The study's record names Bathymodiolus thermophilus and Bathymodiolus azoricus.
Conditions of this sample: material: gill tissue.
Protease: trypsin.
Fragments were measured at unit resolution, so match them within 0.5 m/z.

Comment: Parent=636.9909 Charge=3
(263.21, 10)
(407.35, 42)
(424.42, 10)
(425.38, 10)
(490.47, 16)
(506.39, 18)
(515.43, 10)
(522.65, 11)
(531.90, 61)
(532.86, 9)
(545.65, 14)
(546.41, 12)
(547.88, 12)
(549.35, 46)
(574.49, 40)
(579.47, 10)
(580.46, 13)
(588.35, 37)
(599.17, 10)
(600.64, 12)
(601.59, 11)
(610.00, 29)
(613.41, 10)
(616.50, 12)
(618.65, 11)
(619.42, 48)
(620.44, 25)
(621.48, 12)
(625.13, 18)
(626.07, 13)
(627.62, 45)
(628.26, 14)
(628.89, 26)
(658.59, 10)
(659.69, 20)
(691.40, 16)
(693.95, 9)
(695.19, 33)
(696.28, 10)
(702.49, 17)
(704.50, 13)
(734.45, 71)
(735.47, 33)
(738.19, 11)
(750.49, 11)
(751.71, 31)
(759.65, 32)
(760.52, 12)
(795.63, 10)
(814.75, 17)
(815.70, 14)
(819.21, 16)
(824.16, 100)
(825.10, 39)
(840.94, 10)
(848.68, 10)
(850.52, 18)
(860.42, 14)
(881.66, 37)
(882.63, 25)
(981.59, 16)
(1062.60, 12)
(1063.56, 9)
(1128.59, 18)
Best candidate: FDEEAVQKDIDLVPYK (near certain, 99%)
Formula: C87H133N19O29
Matched intensity: 52%
Bonds covered: 12 of 15
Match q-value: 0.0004
Measured neutral mass: 1907.951 Da
Order not shown by the fragments: K8-D9, P14-K16
Matched peaks: 263.21 = b_2, 407.35 = y_3, 424.42 = y_7^2+, 506.39 = y_4, 531.90 = b_9^2+, 579.47 = b_10-18^2+, 588.35 = b_10^2+ or y_15^3+, 610.00 = y_10^2+, 619.42 = y_5, 620.44 = y_5 iso1, 659.69 = y_11^2+, 691.40 = b_6, 695.19 = y_12^2+, 702.49 = b_12^2+, 734.45 = y_6, 735.47 = y_6 iso1, 751.71 = b_13^2+, 759.65 = y_13^2+, 819.21 = b_7, 824.16 = y_14^2+, 881.66 = y_15^2+, 1062.60 = b_9, 1063.56 = b_9 iso1